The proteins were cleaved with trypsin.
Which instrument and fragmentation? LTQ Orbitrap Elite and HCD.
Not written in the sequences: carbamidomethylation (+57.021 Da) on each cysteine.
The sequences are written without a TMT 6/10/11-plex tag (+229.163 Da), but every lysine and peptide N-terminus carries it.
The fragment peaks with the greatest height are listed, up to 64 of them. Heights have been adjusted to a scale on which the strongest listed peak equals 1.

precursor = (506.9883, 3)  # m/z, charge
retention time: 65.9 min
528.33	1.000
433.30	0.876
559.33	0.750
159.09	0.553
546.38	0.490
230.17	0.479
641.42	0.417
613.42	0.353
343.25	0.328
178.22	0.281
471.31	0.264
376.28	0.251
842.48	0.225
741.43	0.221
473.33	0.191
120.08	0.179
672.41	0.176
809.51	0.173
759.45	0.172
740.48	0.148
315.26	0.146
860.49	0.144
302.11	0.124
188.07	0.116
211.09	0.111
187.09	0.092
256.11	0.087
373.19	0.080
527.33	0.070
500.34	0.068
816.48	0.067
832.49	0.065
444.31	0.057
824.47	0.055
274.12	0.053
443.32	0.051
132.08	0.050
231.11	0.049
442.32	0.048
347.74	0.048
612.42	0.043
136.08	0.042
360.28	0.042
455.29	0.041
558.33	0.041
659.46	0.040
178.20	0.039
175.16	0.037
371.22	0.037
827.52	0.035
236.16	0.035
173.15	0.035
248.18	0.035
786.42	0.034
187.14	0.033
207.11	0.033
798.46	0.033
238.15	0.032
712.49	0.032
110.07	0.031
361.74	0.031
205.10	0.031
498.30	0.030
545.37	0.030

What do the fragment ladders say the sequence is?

Taking the precursor at m/z 506.9883 with its charge of 3+, we get a neutral mass of 1517.943 Da.

y ladder from the C-terminus, baseline water + proton = 19.018:
y1 376.28: +357.26 = K(+229.16)
y2 433.30: +57.02 = G
y3 546.38: +113.08 = L/I
y4 659.46: +113.08 = L/I
Step from the last y ion to MH+: 859.49 = an open gap

From the N-terminus, the b series, with one proton (1.007) as its origin:
b1 343.25: +342.24 = L/I with the terminal +229.16
b2 444.31: +101.06 = T
b3 559.33: +115.02 = D
b4 672.41: +113.08 = L/I
b5 759.45: +87.04 = S
b6 860.49: +101.04 = T

The matched peptide reads LTDISTIIGK and has a calculated mass of 1517.943 Da. These steps cannot tell L from I.

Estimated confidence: near certain, 99%
Peak annotations: 376.28 y1+, 433.30 y2+, 546.38 y3+, 659.46 y4+, 343.25 b1+, 444.31 b2+, 559.33 b3+, 672.41 b4+, 759.45 b5+, 860.49 b6+, 741.43 b5-H2O+, 842.48 b6-H2O+, 315.26 a1+, 832.49 a6+, 230.17 whole tag